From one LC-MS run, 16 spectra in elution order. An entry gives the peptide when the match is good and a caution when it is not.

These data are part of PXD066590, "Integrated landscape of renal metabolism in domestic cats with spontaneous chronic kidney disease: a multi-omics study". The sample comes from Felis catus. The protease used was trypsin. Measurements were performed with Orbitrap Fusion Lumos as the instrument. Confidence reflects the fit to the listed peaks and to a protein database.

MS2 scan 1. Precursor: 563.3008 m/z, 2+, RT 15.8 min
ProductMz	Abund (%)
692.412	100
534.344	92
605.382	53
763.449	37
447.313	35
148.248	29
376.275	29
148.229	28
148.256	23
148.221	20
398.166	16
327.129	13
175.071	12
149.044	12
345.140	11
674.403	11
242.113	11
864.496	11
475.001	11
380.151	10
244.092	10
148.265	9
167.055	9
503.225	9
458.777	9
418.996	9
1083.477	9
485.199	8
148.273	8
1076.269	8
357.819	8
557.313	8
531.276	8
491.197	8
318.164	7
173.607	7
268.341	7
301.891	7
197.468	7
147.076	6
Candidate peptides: no peptide assigned
Neutral mass: 1124.587 Da

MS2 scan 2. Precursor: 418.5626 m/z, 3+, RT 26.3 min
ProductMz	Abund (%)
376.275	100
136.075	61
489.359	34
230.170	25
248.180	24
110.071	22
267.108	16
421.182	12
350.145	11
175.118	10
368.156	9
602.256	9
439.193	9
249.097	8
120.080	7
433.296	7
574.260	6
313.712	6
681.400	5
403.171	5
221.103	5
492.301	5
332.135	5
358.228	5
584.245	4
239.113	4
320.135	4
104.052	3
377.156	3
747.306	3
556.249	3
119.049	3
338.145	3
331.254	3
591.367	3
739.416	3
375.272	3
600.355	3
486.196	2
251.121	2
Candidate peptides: no confident match
Neutral mass: 1252.666 Da

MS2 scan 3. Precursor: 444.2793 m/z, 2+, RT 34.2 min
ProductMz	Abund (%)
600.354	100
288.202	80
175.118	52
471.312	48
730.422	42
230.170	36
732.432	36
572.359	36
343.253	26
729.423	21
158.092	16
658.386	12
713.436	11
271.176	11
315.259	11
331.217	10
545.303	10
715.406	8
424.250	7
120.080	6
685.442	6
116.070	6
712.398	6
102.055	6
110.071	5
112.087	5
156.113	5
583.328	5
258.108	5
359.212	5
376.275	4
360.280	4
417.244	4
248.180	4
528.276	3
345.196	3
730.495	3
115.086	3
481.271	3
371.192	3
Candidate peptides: unidentified
Neutral mass: 886.544 Da

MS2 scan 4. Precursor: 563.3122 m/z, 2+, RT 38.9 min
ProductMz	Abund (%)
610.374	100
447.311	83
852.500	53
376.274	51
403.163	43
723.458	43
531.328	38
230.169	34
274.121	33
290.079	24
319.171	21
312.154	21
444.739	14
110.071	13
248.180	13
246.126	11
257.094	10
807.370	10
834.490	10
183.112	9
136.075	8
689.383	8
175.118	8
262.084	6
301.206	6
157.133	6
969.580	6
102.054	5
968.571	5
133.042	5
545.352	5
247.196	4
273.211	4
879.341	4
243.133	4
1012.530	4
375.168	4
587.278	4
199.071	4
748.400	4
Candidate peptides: none found
Neutral mass: 1124.610 Da

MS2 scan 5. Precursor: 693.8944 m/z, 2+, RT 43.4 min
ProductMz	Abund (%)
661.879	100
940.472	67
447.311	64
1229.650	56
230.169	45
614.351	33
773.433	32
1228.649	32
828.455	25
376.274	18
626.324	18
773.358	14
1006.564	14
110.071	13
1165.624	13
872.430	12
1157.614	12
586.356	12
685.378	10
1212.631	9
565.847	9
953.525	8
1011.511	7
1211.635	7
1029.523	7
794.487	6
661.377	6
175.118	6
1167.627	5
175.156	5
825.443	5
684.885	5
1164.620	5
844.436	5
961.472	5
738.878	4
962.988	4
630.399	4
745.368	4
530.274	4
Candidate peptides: unidentified
Neutral mass: 1385.774 Da

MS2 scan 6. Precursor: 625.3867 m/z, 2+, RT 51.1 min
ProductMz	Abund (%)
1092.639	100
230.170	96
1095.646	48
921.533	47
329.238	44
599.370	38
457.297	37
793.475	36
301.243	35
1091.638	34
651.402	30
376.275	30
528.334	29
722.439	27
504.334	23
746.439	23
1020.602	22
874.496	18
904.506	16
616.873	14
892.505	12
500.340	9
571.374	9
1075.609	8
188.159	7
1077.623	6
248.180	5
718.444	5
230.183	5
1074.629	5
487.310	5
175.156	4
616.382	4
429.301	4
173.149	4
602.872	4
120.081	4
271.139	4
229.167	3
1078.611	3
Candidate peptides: no reliable match
Neutral mass: 1248.759 Da

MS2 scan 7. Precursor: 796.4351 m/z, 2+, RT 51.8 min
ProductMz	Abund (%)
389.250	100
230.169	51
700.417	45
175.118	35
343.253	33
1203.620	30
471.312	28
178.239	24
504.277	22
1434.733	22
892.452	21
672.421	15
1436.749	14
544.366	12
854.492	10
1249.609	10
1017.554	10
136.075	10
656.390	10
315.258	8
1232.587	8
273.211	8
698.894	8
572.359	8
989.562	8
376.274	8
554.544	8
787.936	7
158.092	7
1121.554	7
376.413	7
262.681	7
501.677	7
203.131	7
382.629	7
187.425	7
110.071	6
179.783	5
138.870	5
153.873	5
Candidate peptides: none found
Neutral mass: 1590.856 Da

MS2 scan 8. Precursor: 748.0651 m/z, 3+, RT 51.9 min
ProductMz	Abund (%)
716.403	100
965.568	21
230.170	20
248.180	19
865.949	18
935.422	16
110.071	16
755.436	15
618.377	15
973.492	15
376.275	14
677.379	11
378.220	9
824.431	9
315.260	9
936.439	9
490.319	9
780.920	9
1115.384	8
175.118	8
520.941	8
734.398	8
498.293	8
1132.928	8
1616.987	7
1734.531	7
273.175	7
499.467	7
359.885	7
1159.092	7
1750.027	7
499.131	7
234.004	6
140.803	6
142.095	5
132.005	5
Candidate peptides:
#1 (tmt)-IC(cam)GTGGC(cam)LASAPLHQNK(tmt) - high
Matched intensity: 33% | Protein's organism: Felis catus | Neutral mass: 2241.173 Da | Order taken from the database: I1-G6, L8-A11, P12-L13
Peak identities:
- H immonium, 110.071
- tag ion, 230.170
- a(1), 315.260
- y(1), 376.275
- y(4)^2, 378.220
- y(2), 490.319
- y(3), 618.377
- y(11)^2, 734.398
- y(4), 755.436
- b(7), 935.422
- y(6), 965.568

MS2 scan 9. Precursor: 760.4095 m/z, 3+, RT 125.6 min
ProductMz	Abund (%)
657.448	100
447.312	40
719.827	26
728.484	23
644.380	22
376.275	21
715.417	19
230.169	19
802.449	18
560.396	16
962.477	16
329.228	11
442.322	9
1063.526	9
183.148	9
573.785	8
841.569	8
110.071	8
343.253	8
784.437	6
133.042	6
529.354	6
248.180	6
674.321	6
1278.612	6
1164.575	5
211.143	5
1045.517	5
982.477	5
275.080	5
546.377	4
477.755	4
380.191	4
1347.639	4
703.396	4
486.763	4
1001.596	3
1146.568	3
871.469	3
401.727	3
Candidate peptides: no confident match
Neutral mass: 2278.207 Da

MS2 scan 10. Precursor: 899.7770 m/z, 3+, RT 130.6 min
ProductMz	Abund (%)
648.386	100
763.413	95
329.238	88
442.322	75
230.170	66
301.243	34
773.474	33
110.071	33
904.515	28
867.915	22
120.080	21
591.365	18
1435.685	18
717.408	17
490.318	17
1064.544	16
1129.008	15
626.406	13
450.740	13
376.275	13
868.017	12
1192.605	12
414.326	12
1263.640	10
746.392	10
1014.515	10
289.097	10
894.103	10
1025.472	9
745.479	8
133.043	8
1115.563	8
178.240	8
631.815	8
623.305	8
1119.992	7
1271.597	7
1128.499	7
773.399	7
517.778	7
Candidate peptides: not identified
Neutral mass: 2696.309 Da

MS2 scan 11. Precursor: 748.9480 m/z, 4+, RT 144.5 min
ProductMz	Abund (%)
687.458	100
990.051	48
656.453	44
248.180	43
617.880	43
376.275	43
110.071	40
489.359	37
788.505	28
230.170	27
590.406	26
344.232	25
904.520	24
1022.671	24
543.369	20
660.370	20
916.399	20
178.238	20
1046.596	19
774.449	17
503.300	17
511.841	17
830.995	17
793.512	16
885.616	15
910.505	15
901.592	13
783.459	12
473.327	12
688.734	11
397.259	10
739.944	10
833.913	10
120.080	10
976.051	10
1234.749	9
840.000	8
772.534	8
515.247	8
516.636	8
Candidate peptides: no reliable match
Neutral mass: 2991.763 Da

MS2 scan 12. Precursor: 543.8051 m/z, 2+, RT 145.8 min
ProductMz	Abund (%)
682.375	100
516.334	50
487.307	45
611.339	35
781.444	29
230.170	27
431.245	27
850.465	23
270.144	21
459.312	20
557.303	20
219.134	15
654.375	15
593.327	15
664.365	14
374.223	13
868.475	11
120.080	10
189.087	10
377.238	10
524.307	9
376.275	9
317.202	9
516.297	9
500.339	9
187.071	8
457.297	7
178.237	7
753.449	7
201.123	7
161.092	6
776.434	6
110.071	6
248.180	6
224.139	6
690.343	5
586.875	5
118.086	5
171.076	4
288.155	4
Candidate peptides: no confident match
Neutral mass: 1085.596 Da

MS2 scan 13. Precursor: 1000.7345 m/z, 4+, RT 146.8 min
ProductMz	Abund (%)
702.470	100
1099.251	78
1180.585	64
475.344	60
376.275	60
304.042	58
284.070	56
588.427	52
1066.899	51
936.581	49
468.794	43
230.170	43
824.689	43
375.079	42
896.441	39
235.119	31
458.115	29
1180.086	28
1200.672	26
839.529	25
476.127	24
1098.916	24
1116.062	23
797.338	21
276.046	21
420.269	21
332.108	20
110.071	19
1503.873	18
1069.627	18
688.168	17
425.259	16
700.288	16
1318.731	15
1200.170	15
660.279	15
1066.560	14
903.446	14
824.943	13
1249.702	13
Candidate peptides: no peptide assigned
Neutral mass: 3998.909 Da

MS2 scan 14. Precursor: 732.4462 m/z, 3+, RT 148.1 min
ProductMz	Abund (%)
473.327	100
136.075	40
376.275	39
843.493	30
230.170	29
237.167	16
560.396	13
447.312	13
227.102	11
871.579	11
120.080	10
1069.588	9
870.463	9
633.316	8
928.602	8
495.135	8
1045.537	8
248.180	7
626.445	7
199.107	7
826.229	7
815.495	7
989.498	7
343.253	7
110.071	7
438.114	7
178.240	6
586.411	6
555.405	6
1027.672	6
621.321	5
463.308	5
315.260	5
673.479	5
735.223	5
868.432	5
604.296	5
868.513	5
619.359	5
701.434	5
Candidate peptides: not identified
Neutral mass: 2194.317 Da

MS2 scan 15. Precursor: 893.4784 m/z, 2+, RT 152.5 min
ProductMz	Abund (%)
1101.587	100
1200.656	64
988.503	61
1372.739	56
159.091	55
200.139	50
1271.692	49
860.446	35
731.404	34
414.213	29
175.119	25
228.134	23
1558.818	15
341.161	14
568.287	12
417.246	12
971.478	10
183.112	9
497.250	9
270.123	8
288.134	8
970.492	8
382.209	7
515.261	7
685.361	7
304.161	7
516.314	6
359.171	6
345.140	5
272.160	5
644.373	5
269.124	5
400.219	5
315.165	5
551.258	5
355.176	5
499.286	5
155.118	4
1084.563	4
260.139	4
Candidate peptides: not identified
Neutral mass: 1784.942 Da

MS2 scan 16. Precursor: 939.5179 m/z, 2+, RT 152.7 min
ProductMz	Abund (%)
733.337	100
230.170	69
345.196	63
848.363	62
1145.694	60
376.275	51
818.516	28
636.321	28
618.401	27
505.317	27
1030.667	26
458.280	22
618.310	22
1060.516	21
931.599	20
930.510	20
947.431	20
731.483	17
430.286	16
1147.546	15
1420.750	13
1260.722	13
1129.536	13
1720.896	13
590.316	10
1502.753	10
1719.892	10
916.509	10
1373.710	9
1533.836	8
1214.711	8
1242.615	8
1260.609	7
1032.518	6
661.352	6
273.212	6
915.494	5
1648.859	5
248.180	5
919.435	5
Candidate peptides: unidentified
Neutral mass: 1877.021 Da